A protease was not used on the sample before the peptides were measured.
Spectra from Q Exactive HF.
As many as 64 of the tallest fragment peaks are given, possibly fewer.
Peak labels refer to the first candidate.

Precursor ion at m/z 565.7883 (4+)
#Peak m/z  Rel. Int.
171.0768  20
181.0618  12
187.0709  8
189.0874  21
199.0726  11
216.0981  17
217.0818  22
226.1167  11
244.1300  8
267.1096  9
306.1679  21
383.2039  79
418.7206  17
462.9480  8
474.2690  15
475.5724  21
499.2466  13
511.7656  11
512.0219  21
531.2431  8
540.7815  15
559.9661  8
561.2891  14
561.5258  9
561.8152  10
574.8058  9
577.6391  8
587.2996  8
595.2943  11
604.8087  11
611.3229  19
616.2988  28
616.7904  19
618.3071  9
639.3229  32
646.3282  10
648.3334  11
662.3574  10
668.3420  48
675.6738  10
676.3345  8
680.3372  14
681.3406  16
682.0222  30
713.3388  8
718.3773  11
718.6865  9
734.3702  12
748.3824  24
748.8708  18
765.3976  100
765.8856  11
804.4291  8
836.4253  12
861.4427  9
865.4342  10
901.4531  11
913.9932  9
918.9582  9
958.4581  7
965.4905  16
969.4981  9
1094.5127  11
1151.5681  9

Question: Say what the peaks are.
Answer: GE internal (187.0709), a2 (189.0874), b2-H2O (199.0726), b2 (217.0818), APG internal (226.1167), DK internal (244.1300), HE internal (267.1096), y5++ (306.1679), y7++ (383.2039), y8++ (418.7206), y4 (474.2690), b13+++ (475.5724), b14+++ (499.2466), y19++++ (511.7656), b5 (531.2431), prec-H2O++++ (561.2891), prec-NH3++++ (561.5258), b11-H2O++ (574.8058), y5 (611.3229), y11++ (616.2988), y18+++ (639.3229), b12++ (648.3334), y6 (668.3420), y12++ (680.3372), y19+++ (682.0222), b7-H2O (713.3388), b14++ (748.3824), y7 (765.3976), y8 (836.4253), b9 (901.4531), y9 (965.4905), y10 (1094.5127)

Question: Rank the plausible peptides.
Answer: {"TDKGESLGIKHEEAPGHRPTT": "very strong, 99%"}